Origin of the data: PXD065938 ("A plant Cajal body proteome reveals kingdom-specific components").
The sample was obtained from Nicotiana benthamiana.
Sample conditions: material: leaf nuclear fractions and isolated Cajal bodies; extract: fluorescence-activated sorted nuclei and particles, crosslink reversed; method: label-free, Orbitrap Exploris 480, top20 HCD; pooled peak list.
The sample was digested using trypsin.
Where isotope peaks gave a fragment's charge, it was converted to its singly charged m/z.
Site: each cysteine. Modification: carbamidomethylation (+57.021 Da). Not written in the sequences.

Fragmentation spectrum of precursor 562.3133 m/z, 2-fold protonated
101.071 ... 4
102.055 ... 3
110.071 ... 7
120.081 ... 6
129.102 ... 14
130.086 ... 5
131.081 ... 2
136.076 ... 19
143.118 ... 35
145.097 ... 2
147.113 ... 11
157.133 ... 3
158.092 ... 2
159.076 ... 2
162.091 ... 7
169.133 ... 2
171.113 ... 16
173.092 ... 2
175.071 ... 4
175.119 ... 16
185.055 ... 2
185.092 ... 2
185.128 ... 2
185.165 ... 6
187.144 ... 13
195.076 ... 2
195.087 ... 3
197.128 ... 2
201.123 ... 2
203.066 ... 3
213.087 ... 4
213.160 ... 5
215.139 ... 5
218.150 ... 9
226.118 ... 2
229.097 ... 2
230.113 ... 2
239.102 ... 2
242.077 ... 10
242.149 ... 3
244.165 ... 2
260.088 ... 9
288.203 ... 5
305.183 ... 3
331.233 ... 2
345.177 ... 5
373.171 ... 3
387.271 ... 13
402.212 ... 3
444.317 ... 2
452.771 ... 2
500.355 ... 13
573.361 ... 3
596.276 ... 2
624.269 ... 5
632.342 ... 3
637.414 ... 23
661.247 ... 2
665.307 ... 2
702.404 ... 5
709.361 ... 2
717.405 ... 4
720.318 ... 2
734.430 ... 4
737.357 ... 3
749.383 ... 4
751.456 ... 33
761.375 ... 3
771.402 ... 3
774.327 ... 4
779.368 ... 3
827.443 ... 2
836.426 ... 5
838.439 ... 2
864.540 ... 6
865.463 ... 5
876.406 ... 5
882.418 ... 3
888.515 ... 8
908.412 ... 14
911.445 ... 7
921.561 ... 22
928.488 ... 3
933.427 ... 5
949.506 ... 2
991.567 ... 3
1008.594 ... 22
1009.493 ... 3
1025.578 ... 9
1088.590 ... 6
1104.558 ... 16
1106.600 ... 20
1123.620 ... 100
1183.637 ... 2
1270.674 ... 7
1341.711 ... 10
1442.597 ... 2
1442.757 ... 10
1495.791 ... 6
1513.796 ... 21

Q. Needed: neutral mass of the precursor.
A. From (m/z − 1.00728) × 2 we get 1122.612 Da.

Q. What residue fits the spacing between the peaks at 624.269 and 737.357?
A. Between the peaks lies a gap of 113.088, matching leucine or isoleucine (L/I), for which the residue mass is 113.084.

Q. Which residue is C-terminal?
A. The residue is arginine (R).

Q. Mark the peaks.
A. {"175.119": "y1 +R", "288.203": "y2 +I", "387.271": "y3 +V", "500.355": "y4 +I", "637.414": "y5 +H", "751.456": "y6 +N", "864.540": "y7 +L", "921.561": "y8 +G", "1008.594": "y9 +S", "203.066": "b2 +DS", "260.088": "b3 +G", "373.171": "b4 +L", "624.269": "b6 +NH", "737.357": "b7 +I", "836.426": "b8 +V", "949.506": "b9 +I", "158.092": "y1-NH3", "734.430": "y6-NH3", "452.771": "y8-NH3(2+)", "991.567": "y9-NH3", "185.055": "b2-H2O", "242.077": "b3-H2O", "175.071": "a2", "345.177": "a4", "596.276": "a6", "709.361": "a7", "1123.620": "precursor", "110.071": "imm H"}

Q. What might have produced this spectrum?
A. DSGLNHIVIR [0.99]

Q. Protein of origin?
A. Uncharacterized protein ycf39 isoform X1 (LOC104240566, A0A1U7XVS1, Nicotiana sylvestris), residues 214 to 223; number of other genes with the same peptide: 1.

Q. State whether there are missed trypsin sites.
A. No missed sites.